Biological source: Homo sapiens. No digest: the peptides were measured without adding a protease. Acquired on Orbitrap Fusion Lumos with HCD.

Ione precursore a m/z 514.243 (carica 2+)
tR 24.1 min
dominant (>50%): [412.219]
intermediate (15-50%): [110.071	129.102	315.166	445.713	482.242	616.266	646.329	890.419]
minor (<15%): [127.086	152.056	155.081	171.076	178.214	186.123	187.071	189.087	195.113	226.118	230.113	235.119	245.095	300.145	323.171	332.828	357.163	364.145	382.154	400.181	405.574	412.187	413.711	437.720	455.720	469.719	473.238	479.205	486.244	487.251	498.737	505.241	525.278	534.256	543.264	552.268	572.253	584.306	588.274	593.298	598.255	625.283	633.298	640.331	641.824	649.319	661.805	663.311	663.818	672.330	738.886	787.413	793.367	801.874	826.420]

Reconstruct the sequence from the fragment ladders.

The neutral mass of the precursor (m/z 514.243, 2+) is 1026.471 Da.

We read the y series from the C-terminus, starting from water plus a proton (19.018):
y(n) 315.166: +296.148 = an unresolved gap
y(n) 412.219: +97.053 = P
y(n) 646.329: +234.110 = a gap that may be A + Y, or F + S, or H + P (this step gives no order)
y(n) 793.367: +147.038 = M(+15.99)
y(n) 890.419: +97.052 = P
Remaining mass between the last y ion and MH+: 137.06 = H

b ladder from the N-terminus, baseline proton = 1.007:
b2 235.119: +234.112 = a gap that may be A + Y, or F + S, or H + P (this step gives no order)
b3 382.154: +147.035 = M(+15.99)
b4 479.205: +97.051 = P
b5 616.266: +137.061 = H

The steps fix HPM[Oxidation]PHP{296.148}, where a mass stands for residues that they leave open.

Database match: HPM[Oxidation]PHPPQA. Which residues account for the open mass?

296.148 = PQA (calculated 296.148)
The peptide's calculated mass is 1026.471 Da.

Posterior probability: 99%
Peaks accounted for:
imm. H	110.071
int(PP)	195.113
int(PQ)	226.118
b2	235.119
int(PM[Oxidation])	245.095
y3	315.166
int(PPQ)	323.171
b6^2	357.163
b3-H2O	364.145
b3	382.154
y4	412.219
y8-CH4SO^2	413.711
y8^2	445.713
b8^2	469.719
b4	479.205
prec-CH4SO^2	482.242
prec-H2O^2	505.241
b5-CH4SO	552.268
a5	588.274
b5-H2O	598.255
b5	616.266
y6	646.329
b6-CH4SO	649.319
y7	793.367
y8-CH4SO	826.420
y8	890.419